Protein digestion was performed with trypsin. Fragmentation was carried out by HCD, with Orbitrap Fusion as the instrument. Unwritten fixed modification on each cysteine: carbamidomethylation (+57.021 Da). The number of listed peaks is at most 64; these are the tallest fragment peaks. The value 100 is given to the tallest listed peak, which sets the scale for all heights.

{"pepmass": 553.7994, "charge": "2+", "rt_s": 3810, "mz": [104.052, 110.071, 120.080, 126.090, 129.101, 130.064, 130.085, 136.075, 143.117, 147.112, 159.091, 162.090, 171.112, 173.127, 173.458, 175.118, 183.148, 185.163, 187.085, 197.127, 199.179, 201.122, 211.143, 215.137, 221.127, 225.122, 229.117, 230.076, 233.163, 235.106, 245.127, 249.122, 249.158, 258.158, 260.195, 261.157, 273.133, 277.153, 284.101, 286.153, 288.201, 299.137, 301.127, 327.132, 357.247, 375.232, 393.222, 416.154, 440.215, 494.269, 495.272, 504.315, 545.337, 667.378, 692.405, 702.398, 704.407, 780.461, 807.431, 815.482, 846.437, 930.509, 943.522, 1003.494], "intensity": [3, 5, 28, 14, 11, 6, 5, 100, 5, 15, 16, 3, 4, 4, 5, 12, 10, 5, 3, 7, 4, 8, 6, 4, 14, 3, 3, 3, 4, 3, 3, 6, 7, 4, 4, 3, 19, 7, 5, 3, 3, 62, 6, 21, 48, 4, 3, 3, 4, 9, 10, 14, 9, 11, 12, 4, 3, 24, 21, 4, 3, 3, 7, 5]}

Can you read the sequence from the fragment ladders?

The 2+ precursor at m/z 553.7994 corresponds to a neutral mass of 1105.584 Da.

y ions: C-terminus first, starting mass water plus a proton (19.018):
y1 147.112: +128.094 = K
y2 260.195: +113.083 = L/I
y3 357.247: +97.052 = P
y4 504.315: +147.068 = F
y5 667.378: +163.063 = Y
y6 780.461: +113.083 = L/I
y7 943.522: +163.061 = Y
The gap from the last y ion to the whole peptide (MH+) is 163.07, which corresponds to Y

b series, N-terminal end first, starting from the mass of a proton (1.007):
b2 327.132: +326.125 = a mass that would fit Y + Y
b3 440.215: +113.083 = L/I

The match is YYLYFPLK (calculated mass 1105.585 Da). The steps do not tell L from I, so the letters chosen there are not shown by the ladders.

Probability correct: 0.99
Annotation:
- y1, 147.112
- y2, 260.195
- y3, 357.247
- y4, 504.315
- y5, 667.378
- y6, 780.461
- y7, 943.522
- b2, 327.132
- b3, 440.215
- y1-H2O, 129.101
- y1-NH3, 130.085
- a2, 299.137
- internal PL-CO, 183.148
- internal PL, 211.143
- internal FP, 245.127
- internal YL-CO, 249.158
- internal YL, 277.153
- immonium F, 120.080
- immonium Y, 136.075